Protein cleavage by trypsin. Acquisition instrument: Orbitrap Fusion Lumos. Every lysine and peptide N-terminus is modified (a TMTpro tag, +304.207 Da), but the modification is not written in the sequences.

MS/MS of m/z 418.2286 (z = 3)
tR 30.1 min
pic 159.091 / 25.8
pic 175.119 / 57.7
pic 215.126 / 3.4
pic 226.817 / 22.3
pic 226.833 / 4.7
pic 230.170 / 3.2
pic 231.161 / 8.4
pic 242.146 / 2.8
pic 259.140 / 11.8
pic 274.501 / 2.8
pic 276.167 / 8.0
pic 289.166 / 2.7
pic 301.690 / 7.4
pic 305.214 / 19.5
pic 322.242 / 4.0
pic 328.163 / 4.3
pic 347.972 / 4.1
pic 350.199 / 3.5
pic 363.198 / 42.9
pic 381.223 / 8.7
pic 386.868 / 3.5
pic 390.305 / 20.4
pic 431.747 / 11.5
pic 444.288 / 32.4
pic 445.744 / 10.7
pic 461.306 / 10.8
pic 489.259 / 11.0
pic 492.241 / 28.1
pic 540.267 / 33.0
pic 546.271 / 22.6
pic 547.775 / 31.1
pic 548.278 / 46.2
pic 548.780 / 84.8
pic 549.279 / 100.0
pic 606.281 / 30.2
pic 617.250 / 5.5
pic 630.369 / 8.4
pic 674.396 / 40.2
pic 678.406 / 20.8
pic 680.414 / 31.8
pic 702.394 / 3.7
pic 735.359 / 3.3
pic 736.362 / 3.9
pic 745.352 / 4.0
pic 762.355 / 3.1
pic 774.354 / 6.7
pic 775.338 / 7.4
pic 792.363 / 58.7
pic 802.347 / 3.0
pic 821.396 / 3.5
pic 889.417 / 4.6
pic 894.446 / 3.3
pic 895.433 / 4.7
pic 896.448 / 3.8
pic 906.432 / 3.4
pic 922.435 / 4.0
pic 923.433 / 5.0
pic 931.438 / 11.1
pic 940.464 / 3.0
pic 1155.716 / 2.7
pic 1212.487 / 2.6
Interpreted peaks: 175.119 y1 +R | 276.167 y2 +T | 363.198 y3 +S | 492.241 y4 +Q(deam) | 606.281 y5 +N | 792.363 y6 +W | 231.161 b1++ +R | 381.223 b3++ +WN | 445.744 b4++ +Q(deam) | 489.259 b5++ +S | 259.140 y2-NH3 | 774.354 y6-H2O | 775.338 y6-NH3 | 630.369 b2-NH3 | 159.091 Imm-W | 305.214 tag ion
Candidate: RWNQ(deam)STR (confidence 99%)
Error: -0.4 ppm; Cleavages seen: 6 of 6; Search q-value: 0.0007; Neutral mass: 1251.664 Da; Stretches of unproven order: none